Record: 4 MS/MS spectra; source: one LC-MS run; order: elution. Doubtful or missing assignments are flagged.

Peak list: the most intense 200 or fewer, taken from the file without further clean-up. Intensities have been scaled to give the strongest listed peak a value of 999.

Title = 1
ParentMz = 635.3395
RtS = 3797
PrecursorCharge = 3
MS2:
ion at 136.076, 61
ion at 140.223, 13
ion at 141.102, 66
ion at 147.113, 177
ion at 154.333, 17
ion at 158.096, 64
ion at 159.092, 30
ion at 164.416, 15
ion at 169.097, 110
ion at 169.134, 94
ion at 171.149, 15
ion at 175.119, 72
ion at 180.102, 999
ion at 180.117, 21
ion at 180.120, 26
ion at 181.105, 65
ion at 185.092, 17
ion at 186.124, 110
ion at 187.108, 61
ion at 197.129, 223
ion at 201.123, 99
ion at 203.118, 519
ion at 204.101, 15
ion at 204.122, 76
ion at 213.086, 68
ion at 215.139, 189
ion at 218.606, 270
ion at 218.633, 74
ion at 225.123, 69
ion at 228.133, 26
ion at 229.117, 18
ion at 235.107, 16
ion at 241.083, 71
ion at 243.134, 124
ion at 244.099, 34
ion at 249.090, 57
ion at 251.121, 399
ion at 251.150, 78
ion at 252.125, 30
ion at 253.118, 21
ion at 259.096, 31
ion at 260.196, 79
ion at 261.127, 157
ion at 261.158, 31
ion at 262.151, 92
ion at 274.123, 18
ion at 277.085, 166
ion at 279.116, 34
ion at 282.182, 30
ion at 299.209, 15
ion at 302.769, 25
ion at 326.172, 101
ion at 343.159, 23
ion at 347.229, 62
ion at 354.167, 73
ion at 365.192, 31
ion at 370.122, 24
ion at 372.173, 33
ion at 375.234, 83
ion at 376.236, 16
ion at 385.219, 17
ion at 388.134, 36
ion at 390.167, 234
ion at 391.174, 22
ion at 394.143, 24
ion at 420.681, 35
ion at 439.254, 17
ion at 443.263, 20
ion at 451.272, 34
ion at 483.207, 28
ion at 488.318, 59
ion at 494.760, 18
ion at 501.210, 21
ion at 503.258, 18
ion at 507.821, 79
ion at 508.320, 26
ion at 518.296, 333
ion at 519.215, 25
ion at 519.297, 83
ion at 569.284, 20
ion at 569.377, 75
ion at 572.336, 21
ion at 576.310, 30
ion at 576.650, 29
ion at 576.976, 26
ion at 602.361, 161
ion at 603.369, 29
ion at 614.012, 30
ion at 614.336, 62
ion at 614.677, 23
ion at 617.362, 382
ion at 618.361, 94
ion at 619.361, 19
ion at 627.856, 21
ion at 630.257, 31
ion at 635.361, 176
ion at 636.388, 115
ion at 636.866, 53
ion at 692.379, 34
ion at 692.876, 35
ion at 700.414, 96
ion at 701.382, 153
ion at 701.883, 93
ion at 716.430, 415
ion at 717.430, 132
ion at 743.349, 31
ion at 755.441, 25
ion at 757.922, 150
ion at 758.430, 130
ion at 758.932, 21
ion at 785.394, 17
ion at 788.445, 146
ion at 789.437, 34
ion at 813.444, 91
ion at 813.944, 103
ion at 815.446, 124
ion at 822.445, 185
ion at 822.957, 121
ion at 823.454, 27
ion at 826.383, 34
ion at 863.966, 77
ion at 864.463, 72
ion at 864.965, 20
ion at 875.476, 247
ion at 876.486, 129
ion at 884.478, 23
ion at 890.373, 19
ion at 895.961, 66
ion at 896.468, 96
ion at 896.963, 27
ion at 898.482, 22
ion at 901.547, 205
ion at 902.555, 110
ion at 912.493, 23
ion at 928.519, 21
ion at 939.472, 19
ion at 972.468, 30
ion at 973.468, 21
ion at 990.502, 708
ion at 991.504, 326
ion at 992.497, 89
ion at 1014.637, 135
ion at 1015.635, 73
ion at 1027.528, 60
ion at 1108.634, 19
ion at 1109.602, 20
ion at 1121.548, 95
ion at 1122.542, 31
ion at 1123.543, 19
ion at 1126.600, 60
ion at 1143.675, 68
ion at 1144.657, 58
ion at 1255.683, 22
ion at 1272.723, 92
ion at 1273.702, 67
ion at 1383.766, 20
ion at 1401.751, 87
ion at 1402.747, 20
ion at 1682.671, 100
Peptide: IM(ox)ELEEELK(cam)VVGNSLK (fairly confident)
Assigned peaks:
147.113 → y1
260.196 → y2
347.229 → y3
518.296 → y5
617.362 → y6
716.430 → y7
901.547 → y8
451.272 → y8++
1014.637 → y9
507.821 → y9++
1143.675 → y10
572.336 → y10++
1272.723 → y11
1401.751 → y12
701.382 → y12++
757.922 → y13++
822.445 → y14++
895.961 → y15++
261.127 → b2
390.167 → b3
503.258 → b4
890.373 → b7
443.263 → y4-H2O
1255.683 → y11-NH3
627.856 → y11-H2O++
1383.766 → y12-H2O
692.379 → y12-H2O++
692.876 → y12-NH3++
813.444 → y14-H2O++
813.944 → y14-NH3++
863.966 → y15-CH4SO++
197.129 → b2-CH4SO
326.172 → b3-CH4SO
439.254 → b4-CH4SO
826.383 → b7-CH4SO
939.472 → b8-CH4SO
370.122 → EEE-H2O internal
388.134 → EEE internal
519.215 → M(ox)ELE internal
391.174 → b3 M+1
508.320 → y9++ M+1
519.297 → y5 M+1
618.361 → y6 M+1
619.361 → y6 M+2
701.883 → y12++ M+1
717.430 → y7 M+1
758.430 → y13++ M+1
758.932 → y13++ M+2
864.463 → y15-CH4SO++ M+1
864.965 → y15-CH4SO++ M+2
896.468 → y15++ M+1
896.963 → y15++ M+2
902.555 → y8 M+1
1015.635 → y9 M+1
1402.747 → y12 M+1

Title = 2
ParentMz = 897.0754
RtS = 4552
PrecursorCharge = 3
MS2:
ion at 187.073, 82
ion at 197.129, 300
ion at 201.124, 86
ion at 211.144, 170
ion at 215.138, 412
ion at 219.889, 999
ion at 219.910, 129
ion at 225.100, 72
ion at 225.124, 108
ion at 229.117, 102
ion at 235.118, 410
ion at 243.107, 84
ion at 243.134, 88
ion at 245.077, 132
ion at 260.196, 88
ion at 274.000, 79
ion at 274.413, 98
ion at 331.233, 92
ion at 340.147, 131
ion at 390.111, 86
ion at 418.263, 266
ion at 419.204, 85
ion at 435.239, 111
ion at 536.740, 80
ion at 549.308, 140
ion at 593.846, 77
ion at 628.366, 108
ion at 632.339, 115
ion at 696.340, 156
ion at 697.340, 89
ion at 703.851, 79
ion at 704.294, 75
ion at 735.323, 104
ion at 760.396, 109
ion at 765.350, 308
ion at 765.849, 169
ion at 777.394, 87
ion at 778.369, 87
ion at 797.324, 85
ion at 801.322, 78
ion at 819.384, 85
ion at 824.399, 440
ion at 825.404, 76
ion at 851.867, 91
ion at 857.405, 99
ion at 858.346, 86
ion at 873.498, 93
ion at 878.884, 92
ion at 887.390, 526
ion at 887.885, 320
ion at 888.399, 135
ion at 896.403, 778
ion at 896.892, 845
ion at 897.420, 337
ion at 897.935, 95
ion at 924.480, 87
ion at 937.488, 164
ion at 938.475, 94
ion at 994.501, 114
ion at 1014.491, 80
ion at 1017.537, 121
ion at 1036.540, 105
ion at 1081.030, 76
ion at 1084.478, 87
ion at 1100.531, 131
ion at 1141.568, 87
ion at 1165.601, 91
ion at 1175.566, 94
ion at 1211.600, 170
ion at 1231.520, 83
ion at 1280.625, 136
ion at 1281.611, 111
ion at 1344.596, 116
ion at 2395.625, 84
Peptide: EIDTNMNGQVELDEYLQM(ox)MSAIK as its M+1 isotope (leaning) / EIDTNMN(deam)GQVELDEYLQM(ox)MSAIK (doubtful)
The extra dalton could be deamidation or an isotope peak.
Assigned peaks (best match):
260.196 → y2
331.233 → y3
418.263 → y4
549.308 → y5
696.340 → y6
824.399 → y7
937.488 → y8
1100.531 → y9
243.134 → b2
704.294 → b6
1231.520 → b11
1344.596 → b12
201.124 → y4-NH3++
632.339 → y6-CH4SO
760.396 → y7-CH4SO
1036.540 → y9-CH4SO
225.124 → b2-H2O
340.147 → b3-H2O
801.322 → b7-NH3
1084.478 → b10-H2O
215.138 → a2
697.340 → y6 M+1
825.404 → y7 M+1

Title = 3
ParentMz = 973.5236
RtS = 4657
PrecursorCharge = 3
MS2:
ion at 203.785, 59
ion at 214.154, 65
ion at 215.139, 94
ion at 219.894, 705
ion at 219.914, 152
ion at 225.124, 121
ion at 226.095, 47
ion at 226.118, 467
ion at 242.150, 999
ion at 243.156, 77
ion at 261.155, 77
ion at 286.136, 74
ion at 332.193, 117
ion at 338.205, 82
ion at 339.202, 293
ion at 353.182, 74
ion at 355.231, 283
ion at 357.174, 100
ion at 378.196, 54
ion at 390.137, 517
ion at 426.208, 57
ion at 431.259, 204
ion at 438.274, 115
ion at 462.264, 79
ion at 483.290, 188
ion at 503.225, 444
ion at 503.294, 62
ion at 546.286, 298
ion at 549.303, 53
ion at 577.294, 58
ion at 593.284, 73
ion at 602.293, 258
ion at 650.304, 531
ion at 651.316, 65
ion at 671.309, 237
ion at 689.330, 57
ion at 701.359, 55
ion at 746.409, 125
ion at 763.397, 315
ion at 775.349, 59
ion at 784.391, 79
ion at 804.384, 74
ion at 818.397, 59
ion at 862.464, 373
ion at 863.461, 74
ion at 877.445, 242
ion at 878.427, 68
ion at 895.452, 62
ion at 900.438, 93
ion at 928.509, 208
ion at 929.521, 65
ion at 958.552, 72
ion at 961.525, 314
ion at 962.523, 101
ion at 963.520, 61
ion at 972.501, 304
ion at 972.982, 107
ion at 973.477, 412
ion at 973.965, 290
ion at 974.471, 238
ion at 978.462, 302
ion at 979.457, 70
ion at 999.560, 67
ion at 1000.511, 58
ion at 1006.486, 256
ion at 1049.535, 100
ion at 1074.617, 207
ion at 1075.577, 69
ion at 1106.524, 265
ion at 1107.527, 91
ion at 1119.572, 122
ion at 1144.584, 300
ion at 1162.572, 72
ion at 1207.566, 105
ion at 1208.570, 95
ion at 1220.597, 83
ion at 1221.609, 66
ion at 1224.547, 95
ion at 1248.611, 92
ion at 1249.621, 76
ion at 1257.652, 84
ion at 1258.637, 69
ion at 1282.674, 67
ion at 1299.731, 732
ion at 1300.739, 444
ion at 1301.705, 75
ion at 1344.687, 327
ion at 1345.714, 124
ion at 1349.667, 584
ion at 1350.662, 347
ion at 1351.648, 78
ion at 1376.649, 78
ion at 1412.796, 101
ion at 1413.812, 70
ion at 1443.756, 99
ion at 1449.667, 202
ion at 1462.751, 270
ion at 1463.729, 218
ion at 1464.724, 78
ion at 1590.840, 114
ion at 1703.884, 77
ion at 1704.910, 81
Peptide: LQDVFNTVGSDSIQLPQIVVLGSQSSGK as its M+2 isotope (confident)
Assigned peaks:
378.196 → y4
593.284 → y6
650.304 → y7
763.397 → y8
862.464 → y9
961.525 → y10
1074.617 → y11
1299.731 → y13
1412.796 → y14
928.509 → y18++
1000.511 → y20++
242.150 → b2
357.174 → b3
818.397 → b7
1376.649 → b13
1282.674 → y13-NH3
225.124 → b2-NH3
900.438 → b8-NH3
214.154 → a2
339.202 → QLP internal
355.231 → IQL internal
863.461 → y9 M+1
962.523 → y10 M+1
963.520 → y10 M+2
1300.739 → y13 M+1
1413.812 → y14 M+1

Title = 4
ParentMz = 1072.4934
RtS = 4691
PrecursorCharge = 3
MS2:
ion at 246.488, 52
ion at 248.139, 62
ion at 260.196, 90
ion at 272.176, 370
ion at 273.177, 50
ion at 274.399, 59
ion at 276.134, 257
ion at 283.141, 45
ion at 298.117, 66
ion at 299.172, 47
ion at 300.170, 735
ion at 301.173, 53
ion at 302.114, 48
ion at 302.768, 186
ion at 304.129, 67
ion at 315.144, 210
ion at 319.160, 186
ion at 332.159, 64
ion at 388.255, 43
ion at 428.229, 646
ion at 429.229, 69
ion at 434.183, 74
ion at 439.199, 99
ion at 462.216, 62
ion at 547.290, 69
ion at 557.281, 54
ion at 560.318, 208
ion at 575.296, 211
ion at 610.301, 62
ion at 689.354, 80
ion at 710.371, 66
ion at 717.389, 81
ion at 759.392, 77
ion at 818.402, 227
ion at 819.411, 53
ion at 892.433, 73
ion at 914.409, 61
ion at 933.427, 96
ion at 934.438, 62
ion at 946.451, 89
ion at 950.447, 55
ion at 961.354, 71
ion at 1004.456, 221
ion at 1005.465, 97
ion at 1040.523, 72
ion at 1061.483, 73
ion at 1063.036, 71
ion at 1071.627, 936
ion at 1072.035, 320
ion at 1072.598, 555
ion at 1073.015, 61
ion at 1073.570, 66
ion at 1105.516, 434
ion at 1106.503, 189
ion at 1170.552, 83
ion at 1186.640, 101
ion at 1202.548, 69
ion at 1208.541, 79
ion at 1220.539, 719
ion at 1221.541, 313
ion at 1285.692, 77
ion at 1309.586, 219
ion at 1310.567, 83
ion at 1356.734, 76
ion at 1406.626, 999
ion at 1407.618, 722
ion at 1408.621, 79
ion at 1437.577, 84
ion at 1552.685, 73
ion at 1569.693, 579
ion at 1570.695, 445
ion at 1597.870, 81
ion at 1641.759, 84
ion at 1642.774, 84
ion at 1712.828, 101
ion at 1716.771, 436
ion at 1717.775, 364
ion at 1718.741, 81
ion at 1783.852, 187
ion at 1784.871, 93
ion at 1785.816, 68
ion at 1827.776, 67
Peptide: MATSGANDEDEVVIAAFK(cam)TFDNDGLIDGDK (tentative)
Assigned peaks:
319.160 → y3
434.183 → y4
717.389 → y7
946.451 → y9
1061.483 → y10
1208.541 → y11
1309.586 → y12
1641.759 → y14
1712.828 → y15
1783.852 → y16
892.433 → y16++
304.129 → b3
1004.456 → b19++
276.134 → a3
1642.774 → y14 M+1

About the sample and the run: Material from Drosophila melanogaster was analysed. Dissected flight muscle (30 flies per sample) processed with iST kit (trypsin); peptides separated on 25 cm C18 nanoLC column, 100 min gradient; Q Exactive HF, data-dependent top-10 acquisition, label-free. Recorded for this sample: material: flight muscle. The protein sample was treated with trypsin for digestion. How were the spectra acquired? On Q Exactive HF, using HCD.